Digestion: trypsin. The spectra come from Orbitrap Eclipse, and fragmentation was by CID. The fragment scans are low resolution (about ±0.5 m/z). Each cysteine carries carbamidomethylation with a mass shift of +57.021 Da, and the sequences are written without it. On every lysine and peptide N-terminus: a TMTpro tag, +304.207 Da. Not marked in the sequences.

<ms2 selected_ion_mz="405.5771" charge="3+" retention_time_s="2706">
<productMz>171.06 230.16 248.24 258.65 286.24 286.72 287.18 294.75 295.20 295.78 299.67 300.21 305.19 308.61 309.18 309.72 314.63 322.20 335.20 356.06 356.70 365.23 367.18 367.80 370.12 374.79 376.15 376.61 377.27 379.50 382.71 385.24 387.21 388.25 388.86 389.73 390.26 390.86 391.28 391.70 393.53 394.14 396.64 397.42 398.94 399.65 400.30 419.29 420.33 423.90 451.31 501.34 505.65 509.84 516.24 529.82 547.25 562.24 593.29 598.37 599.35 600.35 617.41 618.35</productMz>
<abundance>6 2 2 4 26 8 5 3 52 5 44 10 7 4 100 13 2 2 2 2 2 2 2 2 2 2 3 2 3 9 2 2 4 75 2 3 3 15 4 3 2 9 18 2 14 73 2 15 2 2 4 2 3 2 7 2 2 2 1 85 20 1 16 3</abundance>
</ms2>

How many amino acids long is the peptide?
The peptide is 8 residues long.

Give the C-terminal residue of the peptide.
Arginine [R].

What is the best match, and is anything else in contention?
- NPTPQVVR (fairly confident, 85%)

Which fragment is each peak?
{"y5": 598.37, "y5(2+)": 299.67, "y7(2+) +PT": 398.94, "b1 +N": 419.29, "b2 +P": 516.24, "b3 +T": 617.41, "a1": 391.28, "precursor-18(3+)": 399.65, "b1 iso1": 420.33, "b3 iso1": 618.35}